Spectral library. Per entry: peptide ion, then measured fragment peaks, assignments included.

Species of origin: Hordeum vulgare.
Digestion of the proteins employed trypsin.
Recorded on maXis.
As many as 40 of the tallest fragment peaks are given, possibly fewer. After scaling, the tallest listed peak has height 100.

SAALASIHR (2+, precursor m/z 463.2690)
- 251.16:11.2%
- 267.11:12.8%
- 269.13:16.6%
- 272.18:12.3%
- 275.13:11.3%
- 276.14:30.2%
- 284.17:15.0%
- 288.11:11.5%
- 294.16:22.3%
- 297.21:12.4%
- 305.15:11.9%
- 314.21:11.6%
- 322.15:10.8%
- 324.18:12.0%
- 334.19:11.6%
- 337.21:17.5%
- 338.18:11.0%
- 341.02:17.7%
- 343.20:13.7% (b4)
- 354.22:17.5%
- 355.20:15.0%
- 359.03:56.6%
- 363.18:12.6%
- 363.21:15.0%
- 370.20:16.3%
- 372.23:15.5%
- 381.21:26.7%
- 387.17:15.9%
- 425.26:23.3% (y3)
- 439.84:14.7%
- 440.27:17.0%
- 470.32:11.3%
- 494.27:10.9%
- 512.30:56.7% (y4)
- 559.28:13.9%
- 583.33:100.0% (y5)
- 583.37:19.0%
- 684.41:11.7%
- 696.42:36.1% (y6)
- 767.46:44.9% (y7)
Match confidence: firm

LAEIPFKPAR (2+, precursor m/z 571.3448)
- 282.18:2.2%
- 286.18:6.9% (a3)
- 296.16:2.3% (b3-H2O)
- 308.16:2.1%
- 314.17:71.5% (b3)
- 326.18:5.4% (y3-NH3)
- 328.16:2.6%
- 339.24:3.3%
- 340.20:2.4%
- 343.21:14.3% (y3)
- 358.22:4.0% (y6^2+)
- 373.23:7.1% (PFK internal)
- 399.26:6.6% (a4)
- 408.26:3.3%
- 411.23:3.9% (AEIP internal)
- 425.29:2.1%
- 427.23:2.3%
- 427.26:7.0% (b4)
- 436.26:5.3%
- 453.29:7.3%
- 456.26:4.0%
- 471.31:9.6% (y4)
- 476.27:2.7%
- 509.28:2.0%
- 524.32:3.1% (b5)
- 549.33:2.4%
- 555.33:3.6%
- 581.38:3.2%
- 595.36:5.0%
- 618.38:6.6% (y5)
- 638.36:2.1%
- 666.40:5.3%
- 686.42:2.1%
- 698.40:4.3% (y6-NH3)
- 715.43:100.0% (y6)
- 765.46:4.7%
- 828.51:4.6% (y7)
- 837.50:2.8%
- 909.53:2.0%
- 957.56:4.1% (y8)
Match confidence: firm

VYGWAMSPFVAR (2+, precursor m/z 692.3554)
- 263.14:12.8% (b2)
- 268.17:10.0%
- 300.14:20.6%
- 308.17:25.2%
- 313.19:27.1%
- 315.15:38.5% (GWA internal)
- 318.18:9.2% (FVA internal)
- 320.16:62.3% (b3)
- 322.19:9.3%
- 357.16:13.1%
- 361.16:11.4%
- 371.20:8.6%
- 376.21:9.0%
- 379.18:11.8%
- 398.23:9.7%
- 404.20:8.6%
- 407.17:24.4% (YGW internal)
- 414.22:9.2%
- 433.25:10.6%
- 443.25:14.4%
- 450.22:16.4%
- 475.23:8.9%
- 478.21:36.9% (YGWA internal)
- 478.25:54.8% (a4)
- 504.27:9.1%
- 506.24:8.3% (b4)
- 507.24:15.2%
- 532.26:12.2%
- 547.30:12.3%
- 549.29:18.3%
- 560.27:9.5%
- 577.28:19.4% (b5)
- 589.35:63.5% (y5)
- 605.32:11.9%
- 643.35:9.6%
- 676.38:82.2% (y6)
- 773.46:10.6%
- 807.42:85.8% (y7)
- 878.46:100.0% (y8)
- 1121.56:31.7% (y10)
Match confidence: firm

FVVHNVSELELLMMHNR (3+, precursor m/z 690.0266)
- 289.16:18.4% (y2)
- 344.66:8.2% (y5^2+)
- 346.21:6.3% (b3)
- 351.18:4.5% (VHN internal)
- 356.22:4.5% (LEL internal)
- 401.20:15.1% (y6^2+)
- 426.22:50.6% (y3)
- 450.25:4.3% (VVHN internal)
- 455.28:10.5% (a4)
- 456.73:6.1% (b8^2+)
- 457.74:12.8% (y7^2+)
- 483.27:15.5% (b4)
- 499.28:7.1%
- 513.28:7.7% (b9^2+)
- 522.26:7.5% (y8^2+)
- 557.27:71.5% (y4)
- 563.80:4.9%
- 567.26:4.1%
- 574.96:7.3% (y14^3+)
- 577.80:22.0% (b10^2+)
- 585.34:8.3%
- 597.32:11.4% (b5)
- 607.98:12.3% (y15^3+)
- 634.34:11.3% (b11^2+)
- 684.35:5.3% (precursor-NH3^3+)
- 688.30:100.0% (y5)
- 688.38:5.2%
- 696.39:10.5% (b6)
- 732.41:9.6%
- 783.42:5.4% (b7)
- 793.40:8.4% (y13^2+)
- 801.39:42.7% (y6)
- 809.38:5.1%
- 845.51:4.1%
- 861.93:8.1% (y14^2+)
- 912.46:16.0% (b8)
- 914.47:15.1% (y7)
- 1025.55:7.7% (b9)
- 1043.52:7.2% (y8)
- 1154.59:10.9% (b10)
Match confidence: firm

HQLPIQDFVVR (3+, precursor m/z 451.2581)
- 266.13:61.1% (b2)
- 274.19:28.1% (y2)
- 285.15:15.5%
- 315.17:15.8%
- 329.20:82.0%
- 338.21:18.3%
- 344.17:24.6%
- 348.20:23.8%
- 351.18:17.1%
- 356.23:18.7% (y3-NH3)
- 361.17:16.9%
- 361.20:55.5% (b3-H2O)
- 370.25:15.8%
- 372.19:18.1%
- 373.26:76.6% (y3)
- 374.20:17.3%
- 379.21:100.0% (b3)
- 391.08:25.2%
- 391.19:15.2%
- 394.21:37.7%
- 407.20:19.2%
- 410.24:15.9%
- 433.25:27.4%
- 435.23:19.8%
- 445.28:16.3%
- 462.24:15.5%
- 466.26:17.5%
- 476.26:24.9% (b4)
- 502.30:16.9%
- 520.33:74.5% (y4)
- 561.36:16.8% (a5)
- 571.30:24.5%
- 589.35:42.5% (b5)
- 592.35:16.3%
- 628.32:55.6%
- 635.36:92.8% (y5)
- 679.38:37.8%
- 746.39:28.2% (y6-NH3)
- 763.41:52.9% (y6)
- 841.44:48.4%
Match confidence: firm